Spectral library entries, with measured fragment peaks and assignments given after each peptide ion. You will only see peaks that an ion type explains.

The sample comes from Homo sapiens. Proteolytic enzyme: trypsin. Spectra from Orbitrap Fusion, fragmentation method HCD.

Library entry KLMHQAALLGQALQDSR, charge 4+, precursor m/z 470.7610
157.134 : 8 int(AL-CO)
158.093 : 8 y1-NH3
171.113 : 5 int(LG)
175.120 : 15 y1
185.129 : 5 int(AL)
186.088 : 10 int(GQ)
199.181 : 10 int(LL-CO)
227.176 : 4 int(LL)
244.118 : 5 y4-H2O 2+
245.125 : 8 y2-NH3
262.152 : 100 y2
299.173 : 5 int(LGQ)
355.199 : 5 b6 2+
377.179 : 22 y3
390.714 : 20 b7 2+
447.257 : 28 b8 2+
487.228 : 5 y4-H2O
488.212 : 18 y4-NH3
503.799 : 15 b9 2+
505.239 : 61 y4
532.312 : 7 b10 2+
596.339 : 5 b11 2+
618.322 : 25 y5
689.359 : 20 y6
780.421 : 16 b7
893.506 : 24 b8
1063.614 : 5 b10
Match probability: 99%